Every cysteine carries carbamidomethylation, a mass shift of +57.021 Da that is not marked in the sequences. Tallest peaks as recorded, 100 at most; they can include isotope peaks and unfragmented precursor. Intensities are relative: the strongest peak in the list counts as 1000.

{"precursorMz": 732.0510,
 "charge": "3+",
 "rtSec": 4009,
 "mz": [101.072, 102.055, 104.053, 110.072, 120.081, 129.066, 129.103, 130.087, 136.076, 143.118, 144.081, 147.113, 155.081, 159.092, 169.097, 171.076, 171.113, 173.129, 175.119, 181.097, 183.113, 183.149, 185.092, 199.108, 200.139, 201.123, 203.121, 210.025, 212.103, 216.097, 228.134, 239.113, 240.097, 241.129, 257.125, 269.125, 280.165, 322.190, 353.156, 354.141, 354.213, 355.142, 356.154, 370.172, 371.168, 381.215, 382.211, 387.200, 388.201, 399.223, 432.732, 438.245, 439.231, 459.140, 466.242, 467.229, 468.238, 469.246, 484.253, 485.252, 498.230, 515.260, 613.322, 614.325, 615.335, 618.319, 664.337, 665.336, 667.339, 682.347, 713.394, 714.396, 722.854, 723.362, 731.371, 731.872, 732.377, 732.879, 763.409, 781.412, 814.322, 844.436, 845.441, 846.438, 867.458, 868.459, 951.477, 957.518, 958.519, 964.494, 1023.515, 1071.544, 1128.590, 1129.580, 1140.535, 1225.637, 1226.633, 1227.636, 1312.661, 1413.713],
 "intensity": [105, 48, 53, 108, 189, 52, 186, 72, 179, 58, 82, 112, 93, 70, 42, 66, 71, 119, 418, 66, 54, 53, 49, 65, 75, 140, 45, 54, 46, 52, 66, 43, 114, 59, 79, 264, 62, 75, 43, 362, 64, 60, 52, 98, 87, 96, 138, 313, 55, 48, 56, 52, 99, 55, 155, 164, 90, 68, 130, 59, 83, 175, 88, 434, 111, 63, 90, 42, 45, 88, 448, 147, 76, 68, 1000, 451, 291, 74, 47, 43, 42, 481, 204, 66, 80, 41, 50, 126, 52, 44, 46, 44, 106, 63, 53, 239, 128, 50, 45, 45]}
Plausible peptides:
1. QQNLPTVTSPGNLMVVQPDR (0.99)
Mods: none
Formula: C93H156N28O31S
Calculated monoisotopic mass: 2193.1212 Da
Error: +4.5 ppm
Matched intensity: 57%
Organism: Homo sapiens
Measured neutral mass: 2193.131 Da
Order taken from the database: P5-T6, G11-N12, P18-D19
Annotated peaks: 844.436 (y7) | 713.394 (y6) | 614.325 (y5) | 175.119 (y1) | 354.141 (b3-NH3) | 387.200 (y3) | 269.125 (internal-PGN) | 1225.637 (y11) | 845.441 (y7 iso1) | 515.260 (y4) | 467.229 (b4-NH3) | 466.242 (b4-H2O) | 714.396 (y6 iso1) | 201.123 (internal-TV) | 382.211 (internal-PGNL) | 484.253 (b4) | 1226.633 (y11 iso1) | 957.518 (y8) | 173.129 (internal-TV-CO) | 240.097 (b2-NH3) | 1128.590 (y10) | 101.072 (a1) | 370.172 (y3-NH3) | 155.081 (internal-PG) | 664.337 (b6-H2O) | 613.322 (y11²⁺) | 682.347 (b6) | 371.168 (b3) | 498.230 (y4-NH3) | 257.125 (b2) | 200.139 (internal-NL-CO) | 171.113 (internal-PT-CO) | 181.097 (internal-PT-H2O) | 228.134 (internal-NL) | 846.438 (y7 iso2) | 199.108 (internal-PT) | 355.142 (b3-NH3 iso1) | 388.201 (y3 iso1) | 183.113 (internal-TV-H2O) | 104.053 (imm. M) | 958.519 (y8 iso1) | 1227.636 (y11 iso2) | 185.092 (internal-SP) | 399.223 (internal-PTVT) | 763.409 (b7-H2O) | 1312.661 (y12) | 1413.713 (y13) | 353.156 (b3-H2O) | 781.412 (b7) | 239.113 (b2-H2O) | 665.336 (b6-H2O iso1)

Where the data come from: Sample from Homo sapiens. Sample details: material: kidney tissue; method: LC-MS/MS, Q Exactive HF. The peptides result from digestion with trypsin. Fragmentation used: HCD.